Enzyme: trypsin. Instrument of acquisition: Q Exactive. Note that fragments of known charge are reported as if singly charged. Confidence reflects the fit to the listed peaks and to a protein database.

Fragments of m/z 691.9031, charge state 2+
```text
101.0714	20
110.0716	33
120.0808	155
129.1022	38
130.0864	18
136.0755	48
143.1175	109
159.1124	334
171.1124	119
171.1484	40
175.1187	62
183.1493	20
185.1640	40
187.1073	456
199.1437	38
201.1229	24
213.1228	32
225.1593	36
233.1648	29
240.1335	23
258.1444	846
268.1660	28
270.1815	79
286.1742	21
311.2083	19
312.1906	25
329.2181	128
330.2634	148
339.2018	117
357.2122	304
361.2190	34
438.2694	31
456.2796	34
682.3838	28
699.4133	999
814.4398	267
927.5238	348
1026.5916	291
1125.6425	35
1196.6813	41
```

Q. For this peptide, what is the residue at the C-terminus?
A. Arginine [R].

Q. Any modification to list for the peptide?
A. No.

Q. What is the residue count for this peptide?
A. 13 residues.

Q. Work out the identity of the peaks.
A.
175.1187	y1+
361.2190	y3+
699.4133	y6+
814.4398	y7+
927.5238	y8+
1026.5916	y9+
187.1073	b2+
258.1444	b3+
357.2122	b4+
456.2796	b5+
682.3838	y6-NH3+
240.1335	b3-H2O+
339.2018	b4-H2O+
438.2694	b5-H2O+
159.1124	a2+
329.2181	a4+
143.1175	int. VA-CO
171.1124	int. VA
171.1484	int. VV-CO
199.1437	int. VV
270.1815	int. VAV
101.0714	immonium Q

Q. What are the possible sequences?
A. SVAVVIDPIQSVR [secure, 99%]

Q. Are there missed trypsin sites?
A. Zero missed sites.

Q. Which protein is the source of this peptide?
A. Proteasome regulatory particle lid subunit (DASC09_020860, A0AAV5QJB0, Saccharomycopsis crataegensis), residues 142 to 154.

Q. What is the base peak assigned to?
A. m/z 699.4133 represents y6+, namely the last 6 residues (PIQSVR), charge 1+.